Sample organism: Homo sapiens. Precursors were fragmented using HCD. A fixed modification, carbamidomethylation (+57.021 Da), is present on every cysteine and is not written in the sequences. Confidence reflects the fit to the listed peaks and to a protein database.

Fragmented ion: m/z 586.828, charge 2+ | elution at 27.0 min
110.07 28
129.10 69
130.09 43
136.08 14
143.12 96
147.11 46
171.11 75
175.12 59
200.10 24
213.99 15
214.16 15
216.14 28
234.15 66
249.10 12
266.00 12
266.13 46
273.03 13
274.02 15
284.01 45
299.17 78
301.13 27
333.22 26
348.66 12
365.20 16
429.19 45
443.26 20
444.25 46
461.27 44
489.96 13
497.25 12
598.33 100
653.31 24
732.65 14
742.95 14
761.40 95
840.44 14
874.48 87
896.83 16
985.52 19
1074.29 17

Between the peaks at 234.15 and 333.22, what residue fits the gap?
They sit 99.07 apart, and that matches valine (V) (residue mass 99.07).

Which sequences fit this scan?
VAQLYHQVSK
Confidence: high, 99%
Lower-ranked matches: none found

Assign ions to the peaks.
147.11 (y1), 234.15 (y2), 333.22 (y3), 461.27 (y4), 598.33 (y5), 761.40 (y6), 874.48 (y7), 171.11 (b2), 299.17 (b3), 840.44 (b7), 129.10 (y1-18), 130.09 (y1-17), 216.14 (y2-18), 443.26 (y4-18), 444.25 (y4-17), 985.52 (y8-17), 143.12 (a2), 200.10 (AQ internal), 266.13 (HQ internal), 301.13 (YH internal), 365.20 (HQV internal), 429.19 (YHQ internal), 110.07 (H immonium), 136.08 (Y immonium)

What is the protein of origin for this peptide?
Kinetochore protein Spc24 (SPC24, Q8NBT2), residues 139 to 148.

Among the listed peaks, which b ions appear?
b2, b3 and b7.

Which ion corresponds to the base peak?
The ion y5 gives the peak at m/z 598.33; it corresponds to the last 5 residues (HQVSK), charge 1+.

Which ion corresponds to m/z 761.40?
The annotation at m/z 761.40 is y6, which stands for the last 6 residues (YHQVSK), charge 1+.